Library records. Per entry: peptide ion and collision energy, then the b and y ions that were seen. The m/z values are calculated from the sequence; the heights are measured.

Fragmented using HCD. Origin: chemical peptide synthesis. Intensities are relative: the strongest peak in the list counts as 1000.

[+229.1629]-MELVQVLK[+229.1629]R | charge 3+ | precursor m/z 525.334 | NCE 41
> (175.119,560) "y1"
> (266.692,20) "y2 2+"
> (323.234,30) "y3 2+"
> (361.211,220) "b1"
> (372.768,40) "y4 2+"
> (436.798,60) "y5 2+"
> (486.332,80) "y6 2+"
> (490.253,810) "b2"
> (532.377,50) "y2"
> (542.874,180) "y7 2+"
> (603.337,1000) "b3"
> (607.395,210) "y8 2+"
> (645.461,100) "y3"
> (702.406,580) "b4"
> (744.529,90) "y4"
> (830.464,400) "b5"
> (872.588,180) "y5"
> (929.533,130) "b6"
> (971.656,130) "y6"
> (1042.617,70) "b7"
> (1084.740,60) "y7"
> (1213.783,40) "y8"

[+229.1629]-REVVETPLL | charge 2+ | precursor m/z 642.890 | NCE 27
> (132.102,10) "y1"
> (245.186,20) "y2"
> (342.239,360) "y3"
> (357.229,20) "b4 2+"
> (386.271,10) "b1"
> (421.750,120) "b5 2+"
> (443.286,70) "y4"
> (472.274,190) "b6 2+"
> (515.314,20) "b2"
> (520.801,120) "b7 2+"
> (577.343,1000) "b8 2+"
> (614.382,30) "b3"
> (713.451,20) "b4"
> (842.493,60) "b5"
> (943.541,150) "b6"
> (1153.678,20) "b8"

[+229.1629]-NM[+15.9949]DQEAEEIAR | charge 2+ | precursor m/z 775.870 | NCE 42
> (175.119,1000) "y1"
> (246.156,170) "y2"
> (344.213,500) "b1"
> (359.240,400) "y3"
> (488.283,520) "y4"
> (491.249,30) "b2"
> (606.275,70) "b3"
> (617.325,60) "y5"
> (688.362,290) "y6"
> (734.334,40) "b4"
> (817.405,60) "y7"
> (863.377,50) "b5"
> (934.414,20) "b6"
> (945.464,380) "y8"
> (1060.491,100) "y9"
> (1063.456,20) "b7"
> (1192.499,20) "b8"